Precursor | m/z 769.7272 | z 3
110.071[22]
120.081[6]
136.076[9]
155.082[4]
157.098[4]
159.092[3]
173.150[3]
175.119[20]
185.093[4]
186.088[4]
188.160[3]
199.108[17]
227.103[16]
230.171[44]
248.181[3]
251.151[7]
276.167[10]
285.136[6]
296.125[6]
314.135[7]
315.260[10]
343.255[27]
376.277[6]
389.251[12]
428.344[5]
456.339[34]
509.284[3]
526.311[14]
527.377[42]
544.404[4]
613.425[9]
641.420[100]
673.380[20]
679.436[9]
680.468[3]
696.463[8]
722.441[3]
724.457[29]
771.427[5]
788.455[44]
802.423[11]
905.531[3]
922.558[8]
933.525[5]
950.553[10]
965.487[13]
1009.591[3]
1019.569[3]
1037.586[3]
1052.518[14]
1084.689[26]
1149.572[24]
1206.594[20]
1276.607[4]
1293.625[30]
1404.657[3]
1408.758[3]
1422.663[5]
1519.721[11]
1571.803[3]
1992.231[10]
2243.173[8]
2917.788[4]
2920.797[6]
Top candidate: [+229.1629]-LIANM[+15.9949]PESGPSYEFHLTR (0.99)
Modifications: a TMT 6/10/11-plex tag on the N-terminus and oxidation on M5; Matched intensity: 84%; Bonds covered: 17 of 17; Taxon: Homo sapiens
Peak annotations: 175.12 (y1), 276.17 (y2), 389.25 (y3), 526.31 (y4), 673.38 (y5), 802.42 (y6), 965.49 (y7), 1052.52 (y8), 1149.57 (y9), 1206.59 (y10), 1293.63 (y11), 1422.66 (y12), 1519.72 (y13), 343.26 (b1), 456.34 (b2), 527.38 (b3), 641.42 (b4), 788.46 (b5), 509.28 (y4-NH3), 1276.61 (y11-NH3), 1404.66 (y12-H2O), 724.46 (b5-CH4SO), 771.43 (b5-NH3), 950.55 (b7-CH4SO), 1037.59 (b8-CH4SO), 315.26 (a1), 428.34 (a2), 613.43 (a4), 155.08 (int GP), 157.10 (int PS-CO), 185.09 (int PS), 186.09 (int AN), 199.11 (int PE-CO), 227.10 (int PE), 251.15 (int HL), 285.14 (int FH), 296.13 (int PES-H2O), 314.14 (int PES), 110.07 (imm(H)), 120.08 (imm(F)), 136.08 (imm(Y)), 230.17 (cleaved tag)

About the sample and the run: In terms of species, the sample is from Homo sapiens. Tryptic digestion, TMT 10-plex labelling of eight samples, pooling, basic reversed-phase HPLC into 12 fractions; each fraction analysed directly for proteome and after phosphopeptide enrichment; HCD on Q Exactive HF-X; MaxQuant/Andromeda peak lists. The sample: strain: iPSC line with NKX2-1 GFP and SFTPC tdTomato reporters; material: iPSC-derived alveolar epithelial type 2 cells; genotype: doxycycline-inducible KRAS G12D in AAVS1; extract: whole proteome; tmt mix: doxycycline vs vehicle. Digestion: trypsin. MS instrument: Q Exactive HF-X. Fragments with a clear isotope pattern were recalculated as singly charged ions.